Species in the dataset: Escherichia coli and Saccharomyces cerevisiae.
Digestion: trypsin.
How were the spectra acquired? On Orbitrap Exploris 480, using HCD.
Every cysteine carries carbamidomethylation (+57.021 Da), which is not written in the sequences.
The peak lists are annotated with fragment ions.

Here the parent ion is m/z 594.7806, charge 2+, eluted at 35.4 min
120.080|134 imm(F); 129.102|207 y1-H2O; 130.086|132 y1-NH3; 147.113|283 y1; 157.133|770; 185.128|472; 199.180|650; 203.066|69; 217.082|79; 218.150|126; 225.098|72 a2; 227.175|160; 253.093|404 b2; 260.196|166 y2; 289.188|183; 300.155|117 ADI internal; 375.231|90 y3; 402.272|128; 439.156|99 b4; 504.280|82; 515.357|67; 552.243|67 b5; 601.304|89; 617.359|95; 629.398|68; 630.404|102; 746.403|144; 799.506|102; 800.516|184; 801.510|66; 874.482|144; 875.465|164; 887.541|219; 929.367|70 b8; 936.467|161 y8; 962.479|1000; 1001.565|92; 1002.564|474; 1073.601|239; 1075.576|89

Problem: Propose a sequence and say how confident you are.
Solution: DHADIFDDLK (99%)

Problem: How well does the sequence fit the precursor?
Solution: The error is +0.7 ppm, given a calculated m/z of 594.7802.

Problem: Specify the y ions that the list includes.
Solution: y1, y2, y3 and y8.

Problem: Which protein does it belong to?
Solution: UDP-N-acetylmuramate--L-alanyl-gamma-D-glutamyl-meso-2,6-diaminoheptandioate ligase (mpl, P37773, Escherichia coli), residues 189 to 198.

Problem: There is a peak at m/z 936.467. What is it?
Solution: m/z 936.467 is assigned as y8, that is, the last 8 residues (ADIFDDLK), charge 1+.